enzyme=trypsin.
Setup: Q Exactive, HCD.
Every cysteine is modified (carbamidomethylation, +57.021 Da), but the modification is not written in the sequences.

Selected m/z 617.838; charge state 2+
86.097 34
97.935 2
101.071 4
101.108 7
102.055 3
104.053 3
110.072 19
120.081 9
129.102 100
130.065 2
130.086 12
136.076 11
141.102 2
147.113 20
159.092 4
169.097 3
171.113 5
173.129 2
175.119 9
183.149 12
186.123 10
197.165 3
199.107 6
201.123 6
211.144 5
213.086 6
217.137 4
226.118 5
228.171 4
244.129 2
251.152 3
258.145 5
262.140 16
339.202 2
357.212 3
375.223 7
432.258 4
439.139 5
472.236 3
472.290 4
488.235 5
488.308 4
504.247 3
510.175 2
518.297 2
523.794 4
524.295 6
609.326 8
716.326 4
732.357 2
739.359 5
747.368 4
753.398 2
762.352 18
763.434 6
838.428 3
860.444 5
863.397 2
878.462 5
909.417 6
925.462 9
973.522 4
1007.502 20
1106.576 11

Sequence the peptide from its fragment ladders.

Precursor (2+) at m/z 617.838: neutral mass 1233.661 Da.

Starting from water plus a proton (19.018), the y series reads from the C-terminus:
y1 147.113: +128.095 = K
y2 262.140: +115.027 = D
y3 375.223: +113.083 = L/I
y4 488.308: +113.085 = L/I
y6 763.434: +275.126 = possibly F + Q, or K + M(+15.99)
y7 878.462: +115.028 = D
y8 1007.502: +129.040 = E
y9 1106.576: +99.074 = V
From: last y ion; to: whole peptide (MH+); difference: 128.09 = K

From a start of one proton (1.007), the b ions read from the N-terminal end:
b2 228.171: +227.164 = possibly K + V
b3 357.212: +129.041 = E
b4 472.236: +115.024 = D
b6 747.368: +275.132 = possibly F + Q, or K + M(+15.99)
b7 860.444: +113.076 = L/I
b8 973.522: +113.078 = L/I
Difference between MH+ less water and the last b ion: 243.14 = possibly D + K, or R + S

Result: KVED[gap 275.132]LLDK, incomplete where a mass is shown. Mass does not tell L from I, so L stands for either.

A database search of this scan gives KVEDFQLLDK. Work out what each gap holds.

275.132 Da is FQ, whose residues add up to 275.127.
Its calculated mass is 1233.661 Da, and the precursor gives 1233.661.

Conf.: secure
Fragment assignments: imm. L/I = 86.097, imm. Q = 101.071, a(1) = 101.108, imm. E = 102.055, imm. F = 120.081, y(1)-H2O = 129.102, y(1)-NH3 = 130.086, y(1) = 147.113, b(2)-NH3 = 211.144, b(2) = 228.171, y(2)-H2O = 244.129, y(2) = 262.140, b(3)-H2O = 339.202, b(3) = 357.212, y(3) = 375.223, b(4) = 472.236, y(4) = 488.308, int DFQL = 504.247, parent-NH3^2+ = 609.326, b(6) = 747.368, y(6) = 763.434, b(7) = 860.444, y(7) = 878.462, b(8) = 973.522, y(8) = 1007.502, y(9) = 1106.576